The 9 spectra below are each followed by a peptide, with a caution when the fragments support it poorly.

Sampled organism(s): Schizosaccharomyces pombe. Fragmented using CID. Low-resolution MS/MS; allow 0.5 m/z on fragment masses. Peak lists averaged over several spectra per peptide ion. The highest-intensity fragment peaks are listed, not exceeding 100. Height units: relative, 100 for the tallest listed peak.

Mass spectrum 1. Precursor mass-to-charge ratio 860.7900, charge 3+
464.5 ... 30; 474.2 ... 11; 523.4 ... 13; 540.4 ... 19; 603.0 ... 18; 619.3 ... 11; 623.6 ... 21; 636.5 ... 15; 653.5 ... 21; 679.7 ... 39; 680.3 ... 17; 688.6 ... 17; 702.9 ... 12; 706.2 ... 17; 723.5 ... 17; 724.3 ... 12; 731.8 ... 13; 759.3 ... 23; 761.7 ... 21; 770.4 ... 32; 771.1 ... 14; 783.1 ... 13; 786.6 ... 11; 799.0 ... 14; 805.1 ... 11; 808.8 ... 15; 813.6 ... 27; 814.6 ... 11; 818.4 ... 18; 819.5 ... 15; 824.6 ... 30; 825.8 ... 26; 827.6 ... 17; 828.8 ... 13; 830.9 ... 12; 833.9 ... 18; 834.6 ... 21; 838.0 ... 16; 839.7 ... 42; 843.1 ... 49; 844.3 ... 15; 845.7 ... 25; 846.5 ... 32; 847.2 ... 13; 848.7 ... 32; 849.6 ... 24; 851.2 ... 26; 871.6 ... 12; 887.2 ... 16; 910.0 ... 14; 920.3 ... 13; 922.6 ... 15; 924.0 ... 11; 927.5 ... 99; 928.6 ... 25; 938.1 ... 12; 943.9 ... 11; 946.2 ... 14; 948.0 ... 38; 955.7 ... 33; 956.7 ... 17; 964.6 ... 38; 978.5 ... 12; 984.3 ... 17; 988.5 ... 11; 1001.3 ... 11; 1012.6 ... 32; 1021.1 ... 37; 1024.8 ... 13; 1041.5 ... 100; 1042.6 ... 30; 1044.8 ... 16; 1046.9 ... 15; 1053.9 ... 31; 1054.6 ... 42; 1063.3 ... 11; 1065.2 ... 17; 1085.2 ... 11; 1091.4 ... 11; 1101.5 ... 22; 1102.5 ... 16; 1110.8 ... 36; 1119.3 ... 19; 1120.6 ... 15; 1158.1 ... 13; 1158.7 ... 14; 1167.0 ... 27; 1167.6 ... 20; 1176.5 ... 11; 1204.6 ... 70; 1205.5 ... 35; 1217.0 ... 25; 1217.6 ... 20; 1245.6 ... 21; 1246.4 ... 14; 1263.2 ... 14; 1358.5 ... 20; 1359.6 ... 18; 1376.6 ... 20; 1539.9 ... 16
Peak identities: 474.2 (y4); 927.5 (y8); 464.5 (y8++); 1041.5 (y9); 1204.6 (y10); 702.9 (y12++); 964.6 (y17++); 1021.1 (y18++); 540.4 (b5); 653.5 (b6); 1176.5 (b11); 1376.6 (b13); 770.4 (b14++); 827.6 (b15++); 1053.9 (b19++); 1110.8 (b20++); 1167.0 (b21++); 1217.6 (b22++); 1101.5 (b10-H2O or b20-H2O++); 928.6 (y8 13C); 1042.6 (y9 13C); 1205.5 (y10 13C)
Call: VVNNILSDTYGSLYNPENILITK
Estimated confidence: very high
Other candidates: -
Order taken from the database: V1-I5, S7-G11, S12-L13, P16-I19

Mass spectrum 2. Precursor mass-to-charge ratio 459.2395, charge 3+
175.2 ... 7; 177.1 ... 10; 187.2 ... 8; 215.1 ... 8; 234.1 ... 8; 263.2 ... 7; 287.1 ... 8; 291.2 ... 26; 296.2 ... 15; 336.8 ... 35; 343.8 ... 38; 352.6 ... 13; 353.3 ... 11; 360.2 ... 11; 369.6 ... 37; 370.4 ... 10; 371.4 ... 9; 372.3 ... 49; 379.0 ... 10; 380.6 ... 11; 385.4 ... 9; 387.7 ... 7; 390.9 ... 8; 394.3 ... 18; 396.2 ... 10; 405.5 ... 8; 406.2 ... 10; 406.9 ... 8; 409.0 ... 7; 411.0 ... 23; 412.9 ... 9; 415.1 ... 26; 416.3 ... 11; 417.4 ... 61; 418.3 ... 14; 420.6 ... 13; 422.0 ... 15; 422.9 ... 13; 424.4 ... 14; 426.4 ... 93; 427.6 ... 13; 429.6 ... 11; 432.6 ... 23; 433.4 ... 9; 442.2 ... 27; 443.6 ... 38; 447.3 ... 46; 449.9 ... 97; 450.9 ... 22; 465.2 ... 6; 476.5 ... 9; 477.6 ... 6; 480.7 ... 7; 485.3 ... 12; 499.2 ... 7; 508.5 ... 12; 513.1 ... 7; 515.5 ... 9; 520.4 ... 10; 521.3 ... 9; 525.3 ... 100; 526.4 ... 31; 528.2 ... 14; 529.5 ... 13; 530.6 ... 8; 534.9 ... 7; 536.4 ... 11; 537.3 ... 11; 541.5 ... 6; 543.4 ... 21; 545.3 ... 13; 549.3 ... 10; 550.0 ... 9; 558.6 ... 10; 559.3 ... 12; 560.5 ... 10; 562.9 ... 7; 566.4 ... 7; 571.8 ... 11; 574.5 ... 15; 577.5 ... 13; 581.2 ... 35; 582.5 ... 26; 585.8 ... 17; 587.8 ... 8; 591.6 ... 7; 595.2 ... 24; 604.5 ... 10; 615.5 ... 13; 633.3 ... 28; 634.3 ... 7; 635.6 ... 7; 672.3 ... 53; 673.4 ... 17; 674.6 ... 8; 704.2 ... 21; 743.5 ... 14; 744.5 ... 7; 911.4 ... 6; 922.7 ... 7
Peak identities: 234.1 (y2); 291.2 (y3); 525.3 (y5); 263.2 (y5++); 672.3 (y6); 336.8 (y6++); 372.3 (y7++); 911.4 (y9); 581.2 (y11++); 215.1 (b2); 465.2 (b4); 633.3 (b6); 426.4 (b8++); 543.4 (b10++); 571.8 (b11++); 615.5 (b12++); 343.8 (b7-H2O++); 417.4 (b8-H2O++); 562.9 (b11-H2O++); 447.3 (b4-H2O or y9-H2O++); 526.4 (y5 13C); 634.3 (b6 13C); 673.4 (y6 13C)
Call: TIHIPAAM[Oxidation]AYGSK
Estimated confidence: very high
Other candidates: -
Order taken from the database: T1-I2, H3-I4, P5-A6, A9-Y10

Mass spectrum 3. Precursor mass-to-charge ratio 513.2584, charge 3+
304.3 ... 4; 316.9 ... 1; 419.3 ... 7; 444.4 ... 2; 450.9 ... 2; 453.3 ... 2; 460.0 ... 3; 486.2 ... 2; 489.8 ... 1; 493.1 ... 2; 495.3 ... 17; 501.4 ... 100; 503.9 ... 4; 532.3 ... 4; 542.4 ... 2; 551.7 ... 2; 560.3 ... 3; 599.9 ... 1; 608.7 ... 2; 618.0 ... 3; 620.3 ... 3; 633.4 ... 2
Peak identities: 304.3 (y2); 419.3 (y3); 633.4 (y5); 460.0 (y8++); 620.3 (b6); 503.9 (b10++); 560.3 (b11++); 618.0 (b12++)
Call: VNHPTAPSTTIDER
Estimated confidence: high
Other candidates: -
Order taken from the database: V1-A6, P7-T9, E13-R14

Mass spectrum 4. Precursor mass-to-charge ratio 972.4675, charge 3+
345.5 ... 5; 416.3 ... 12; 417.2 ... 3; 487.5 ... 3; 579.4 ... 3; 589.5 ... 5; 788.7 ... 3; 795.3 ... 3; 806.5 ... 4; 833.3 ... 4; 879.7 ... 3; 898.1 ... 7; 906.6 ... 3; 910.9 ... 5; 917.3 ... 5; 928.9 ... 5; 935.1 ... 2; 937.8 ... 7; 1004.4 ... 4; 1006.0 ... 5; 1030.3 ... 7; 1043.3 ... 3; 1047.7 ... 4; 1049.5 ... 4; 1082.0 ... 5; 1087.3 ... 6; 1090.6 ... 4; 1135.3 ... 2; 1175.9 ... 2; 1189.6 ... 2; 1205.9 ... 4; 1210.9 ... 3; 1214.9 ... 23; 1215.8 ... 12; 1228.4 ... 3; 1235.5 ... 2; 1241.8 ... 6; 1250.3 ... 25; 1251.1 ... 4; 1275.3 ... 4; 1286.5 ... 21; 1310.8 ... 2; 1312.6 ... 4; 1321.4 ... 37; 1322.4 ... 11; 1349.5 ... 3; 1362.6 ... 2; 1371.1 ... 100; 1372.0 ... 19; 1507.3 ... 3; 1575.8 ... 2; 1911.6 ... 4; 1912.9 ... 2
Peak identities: 416.3 (y4); 487.5 (y5); 1004.4 (y9); 1030.3 (b19++); 1214.9 (b22++); 1250.3 (b23++); 1286.5 (b24++); 1321.4 (b25++); 1371.1 (b26++); 898.1 (b17-H2O++); 1241.8 (b23-H2O++); 1312.6 (b25-H2O++); 417.2 (y4 13C)
Call: YGVSVTDAC[Carbamidomethyl]IGWDDTTAVFEQLAAAVR
Estimated confidence: low
Other candidates: -

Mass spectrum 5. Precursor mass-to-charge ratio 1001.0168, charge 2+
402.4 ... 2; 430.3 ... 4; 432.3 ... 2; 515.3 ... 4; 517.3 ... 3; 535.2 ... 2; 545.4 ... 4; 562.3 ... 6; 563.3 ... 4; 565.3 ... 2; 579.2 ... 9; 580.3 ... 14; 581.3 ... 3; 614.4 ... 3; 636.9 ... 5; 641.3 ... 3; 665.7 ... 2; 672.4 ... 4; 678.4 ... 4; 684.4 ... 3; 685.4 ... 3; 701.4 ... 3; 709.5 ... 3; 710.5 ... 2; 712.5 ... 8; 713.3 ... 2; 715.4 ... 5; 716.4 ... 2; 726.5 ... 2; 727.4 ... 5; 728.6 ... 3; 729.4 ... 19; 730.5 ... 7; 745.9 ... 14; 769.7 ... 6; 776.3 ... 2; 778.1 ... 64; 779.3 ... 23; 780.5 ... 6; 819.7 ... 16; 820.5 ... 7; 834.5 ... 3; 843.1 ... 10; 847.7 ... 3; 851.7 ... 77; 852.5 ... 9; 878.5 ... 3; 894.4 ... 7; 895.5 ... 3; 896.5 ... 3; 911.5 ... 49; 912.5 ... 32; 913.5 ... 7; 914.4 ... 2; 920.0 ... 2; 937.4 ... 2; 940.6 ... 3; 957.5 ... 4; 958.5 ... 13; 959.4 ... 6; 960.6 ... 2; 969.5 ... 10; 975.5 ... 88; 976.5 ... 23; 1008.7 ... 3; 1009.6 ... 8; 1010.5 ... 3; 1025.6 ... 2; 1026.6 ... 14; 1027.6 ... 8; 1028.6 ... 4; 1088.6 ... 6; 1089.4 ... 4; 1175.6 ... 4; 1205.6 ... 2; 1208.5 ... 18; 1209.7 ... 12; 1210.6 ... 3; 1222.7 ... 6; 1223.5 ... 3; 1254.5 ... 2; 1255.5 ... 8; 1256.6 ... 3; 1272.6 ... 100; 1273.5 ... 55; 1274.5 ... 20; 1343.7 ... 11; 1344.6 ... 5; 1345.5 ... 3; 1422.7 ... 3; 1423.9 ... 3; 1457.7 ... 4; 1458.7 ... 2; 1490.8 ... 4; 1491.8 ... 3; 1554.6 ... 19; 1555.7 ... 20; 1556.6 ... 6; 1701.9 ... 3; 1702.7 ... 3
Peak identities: 579.2 (y5); 678.4 (y6); 779.3 (y7); 878.5 (y8); 975.5 (y9); 1088.6 (y10); 1175.6 (y11); 1272.6 (y12); 1343.7 (y13); 1457.7 (y14); 1554.6 (y15); 778.1 (y15++); 1701.9 (y16); 851.7 (y16++); 1026.6 (b9); 1222.7 (b11); 1422.7 (b13); 957.5 (y9-H2O); 958.5 (y9-NH3); 641.3 (b5-NH3); 896.5 (b8-NH3); 1205.6 (b11-NH3); 701.4 (a6); 729.4 (b6 or y14++); 959.4 (y9-NH3 13C); 976.5 (y9 13C); 1027.6 (b9 13C); 1089.4 (y10 13C); 1223.5 (b11 13C); 1273.5 (y12 13C); 1344.6 (y13 13C); 1458.7 (y14 13C); 1555.7 (y15 13C)
Call: WIFPNAPSIPVTVNNGM[Oxidation]K
Estimated confidence: very high
Other candidates: -
Order taken from the database: W1-I2, N14-K18

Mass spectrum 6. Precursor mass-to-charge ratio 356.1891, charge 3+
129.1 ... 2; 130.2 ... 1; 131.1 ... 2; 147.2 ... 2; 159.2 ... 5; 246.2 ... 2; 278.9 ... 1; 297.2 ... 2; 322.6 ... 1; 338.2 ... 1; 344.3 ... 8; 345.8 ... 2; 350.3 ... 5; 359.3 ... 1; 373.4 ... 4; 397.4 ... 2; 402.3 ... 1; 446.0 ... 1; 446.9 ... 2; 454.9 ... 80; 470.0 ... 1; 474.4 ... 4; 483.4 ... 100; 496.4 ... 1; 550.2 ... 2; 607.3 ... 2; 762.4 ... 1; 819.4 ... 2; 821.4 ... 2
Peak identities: 373.4 (y6++); 454.9 (y7++); 483.4 (y8++); 159.2 (b2); 821.4 (b7); 350.3 (prec-H2O+++)
Call: TGYRDDLVK
Estimated confidence: very high
Other candidates: -
Order taken from the database: R4-L7, V8-K9

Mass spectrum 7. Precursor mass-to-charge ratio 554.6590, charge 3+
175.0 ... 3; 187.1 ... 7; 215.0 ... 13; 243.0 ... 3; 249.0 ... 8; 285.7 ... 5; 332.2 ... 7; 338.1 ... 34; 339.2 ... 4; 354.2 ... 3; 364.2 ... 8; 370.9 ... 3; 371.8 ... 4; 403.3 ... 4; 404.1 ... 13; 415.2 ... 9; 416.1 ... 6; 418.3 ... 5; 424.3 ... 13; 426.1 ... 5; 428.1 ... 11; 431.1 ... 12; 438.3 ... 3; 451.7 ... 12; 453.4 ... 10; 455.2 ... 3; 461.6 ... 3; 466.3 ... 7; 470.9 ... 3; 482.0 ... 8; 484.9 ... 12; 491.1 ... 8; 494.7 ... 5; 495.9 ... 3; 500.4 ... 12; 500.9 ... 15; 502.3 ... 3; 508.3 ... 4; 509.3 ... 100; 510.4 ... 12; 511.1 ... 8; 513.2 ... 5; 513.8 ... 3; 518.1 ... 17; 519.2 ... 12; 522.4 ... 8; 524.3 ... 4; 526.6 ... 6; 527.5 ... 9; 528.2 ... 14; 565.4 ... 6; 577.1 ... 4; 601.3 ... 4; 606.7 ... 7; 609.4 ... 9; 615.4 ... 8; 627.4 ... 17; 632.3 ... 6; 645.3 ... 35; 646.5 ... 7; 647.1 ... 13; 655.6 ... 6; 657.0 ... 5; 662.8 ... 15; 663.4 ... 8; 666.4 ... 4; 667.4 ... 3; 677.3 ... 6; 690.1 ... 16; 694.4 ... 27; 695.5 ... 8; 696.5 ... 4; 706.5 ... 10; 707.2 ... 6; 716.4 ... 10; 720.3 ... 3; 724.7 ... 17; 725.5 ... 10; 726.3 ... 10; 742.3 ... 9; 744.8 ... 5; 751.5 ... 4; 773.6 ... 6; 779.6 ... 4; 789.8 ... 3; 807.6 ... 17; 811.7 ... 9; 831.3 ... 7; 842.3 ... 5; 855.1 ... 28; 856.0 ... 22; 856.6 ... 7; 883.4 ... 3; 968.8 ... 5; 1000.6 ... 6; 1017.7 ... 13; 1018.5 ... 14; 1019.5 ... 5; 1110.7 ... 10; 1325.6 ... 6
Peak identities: 338.1 (y2); 565.4 (y4); 694.4 (y5); 807.6 (y6); 1017.7 (y8); 509.3 (y8++); 615.4 (y10++); 724.7 (y12++); 215.0 (b2); 645.3 (b6); 742.3 (b7); 371.8 (b7++); 968.8 (b9); 484.9 (b9++); 662.8 (b12++); 500.4 (y8-H2O++); 415.2 (b4-H2O); 627.4 (b6-H2O); 187.1 (a2); 695.5 (y5 13C)
Call: TLAFIVPLIENLYR
Estimated confidence: very high
Other candidates: -
Order taken from the database: T1-L2, A3-F4, I5-V6, N11-L12, Y13-R14

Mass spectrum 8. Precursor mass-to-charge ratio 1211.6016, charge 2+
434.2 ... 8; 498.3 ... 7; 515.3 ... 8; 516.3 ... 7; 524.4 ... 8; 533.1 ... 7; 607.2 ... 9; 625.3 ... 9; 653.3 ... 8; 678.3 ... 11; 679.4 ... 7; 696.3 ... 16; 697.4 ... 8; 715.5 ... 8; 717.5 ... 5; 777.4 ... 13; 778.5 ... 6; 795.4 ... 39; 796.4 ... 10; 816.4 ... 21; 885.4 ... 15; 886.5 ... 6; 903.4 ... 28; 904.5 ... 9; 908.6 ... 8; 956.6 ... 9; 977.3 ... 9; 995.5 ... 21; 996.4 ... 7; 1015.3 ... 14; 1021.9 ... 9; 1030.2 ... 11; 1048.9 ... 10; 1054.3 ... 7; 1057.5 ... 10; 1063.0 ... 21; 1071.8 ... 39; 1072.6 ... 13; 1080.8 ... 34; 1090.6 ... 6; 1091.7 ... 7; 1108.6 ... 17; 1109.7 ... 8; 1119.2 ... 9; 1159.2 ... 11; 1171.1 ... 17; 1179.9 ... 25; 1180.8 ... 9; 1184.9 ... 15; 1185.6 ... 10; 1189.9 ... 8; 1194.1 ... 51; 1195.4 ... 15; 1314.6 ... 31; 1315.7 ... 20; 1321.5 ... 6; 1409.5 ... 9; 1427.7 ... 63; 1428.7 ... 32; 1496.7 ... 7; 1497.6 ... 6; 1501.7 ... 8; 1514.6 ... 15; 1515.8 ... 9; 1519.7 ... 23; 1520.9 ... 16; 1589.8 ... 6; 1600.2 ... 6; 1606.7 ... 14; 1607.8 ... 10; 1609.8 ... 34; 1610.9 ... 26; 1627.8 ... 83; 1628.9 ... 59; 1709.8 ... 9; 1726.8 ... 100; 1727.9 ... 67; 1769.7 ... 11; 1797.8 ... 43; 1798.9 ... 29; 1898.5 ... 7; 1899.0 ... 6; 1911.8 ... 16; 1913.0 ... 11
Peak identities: 696.3 (y6); 795.4 (y7); 908.6 (y8); 995.5 (y9); 1108.6 (y10); 1519.7 (y14); 1606.7 (y15); 1899.0 (y17); 524.4 (b5); 653.3 (b6); 816.4 (b7); 903.4 (b8); 1314.6 (b12); 1427.7 (b13); 1514.6 (b14); 1627.8 (b15); 1726.8 (b16); 1797.8 (b17); 956.6 (b18++); 1030.2 (b19++); 1080.8 (b20++); 607.2 (y5-H2O); 678.3 (y6-H2O); 777.4 (y7-H2O); 1090.6 (y10-H2O); 1501.7 (y14-H2O); 1589.8 (y15-NH3); 885.4 (b8-H2O); 1496.7 (b14-H2O); 1609.8 (b15-H2O); 1709.8 (b16-NH3); 625.3 (y5 or a6); 679.4 (y6-H2O 13C); 697.4 (y6 13C); 778.5 (y7-H2O 13C); 796.4 (y7 13C); 886.5 (b8-H2O 13C); 904.5 (b8 13C); 996.4 (y9 13C); 1109.7 (y10 13C); 1315.7 (b12 13C); 1428.7 (b13 13C); 1607.8 (y15 13C); 1610.9 (b15-H2O 13C); 1628.9 (b15 13C); 1727.9 (b16 13C); 1798.9 (b17 13C)
Call: VSTHVEYSPTNVLSIVANM[Oxidation]TPF
Estimated confidence: very high
Other candidates: -
Order taken from the database: V1-V5, P9-V12, P21-F22

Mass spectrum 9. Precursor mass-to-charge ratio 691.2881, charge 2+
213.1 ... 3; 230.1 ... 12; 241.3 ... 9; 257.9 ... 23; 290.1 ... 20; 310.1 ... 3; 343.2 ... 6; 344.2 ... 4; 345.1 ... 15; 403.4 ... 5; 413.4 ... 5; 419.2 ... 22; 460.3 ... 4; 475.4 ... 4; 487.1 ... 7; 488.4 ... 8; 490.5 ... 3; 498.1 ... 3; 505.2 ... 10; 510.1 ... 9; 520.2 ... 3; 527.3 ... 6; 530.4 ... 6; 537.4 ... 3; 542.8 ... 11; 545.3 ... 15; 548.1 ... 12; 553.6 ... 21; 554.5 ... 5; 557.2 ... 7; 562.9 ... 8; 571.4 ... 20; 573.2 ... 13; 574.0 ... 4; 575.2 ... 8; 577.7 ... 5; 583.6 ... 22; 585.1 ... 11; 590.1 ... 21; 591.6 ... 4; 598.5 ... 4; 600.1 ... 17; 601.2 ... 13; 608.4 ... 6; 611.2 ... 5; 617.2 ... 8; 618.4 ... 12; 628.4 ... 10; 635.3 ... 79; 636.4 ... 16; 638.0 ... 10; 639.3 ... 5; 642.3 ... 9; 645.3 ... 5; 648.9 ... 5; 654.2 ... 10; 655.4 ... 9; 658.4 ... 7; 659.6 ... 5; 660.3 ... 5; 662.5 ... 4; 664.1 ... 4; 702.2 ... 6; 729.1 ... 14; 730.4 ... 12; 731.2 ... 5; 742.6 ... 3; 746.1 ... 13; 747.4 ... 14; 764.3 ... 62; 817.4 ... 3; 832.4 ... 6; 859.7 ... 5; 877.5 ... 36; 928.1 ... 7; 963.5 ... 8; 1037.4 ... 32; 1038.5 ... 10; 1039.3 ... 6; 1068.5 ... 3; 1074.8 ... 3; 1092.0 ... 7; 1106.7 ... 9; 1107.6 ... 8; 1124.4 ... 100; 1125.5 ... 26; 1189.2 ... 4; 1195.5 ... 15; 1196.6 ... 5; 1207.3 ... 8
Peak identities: 290.1 (y2); 419.2 (y3); 548.1 (y4); 635.3 (y5); 764.3 (y6); 877.5 (y7); 1037.4 (y8); 1124.4 (y9); 1195.5 (y10); 345.1 (b3); 505.2 (b4); 618.4 (b5); 747.4 (b6); 963.5 (b8); 1207.3 (b10); 617.2 (y5-H2O); 487.1 (b4-H2O); 230.1 (a2); 636.4 (y5 13C); 1038.5 (y8 13C); 1125.5 (y9 13C); 1196.6 (y10 13C)
Call: WASC[Carbamidomethyl]LESEEDR
Estimated confidence: very high
Other candidates: -
Order taken from the database: none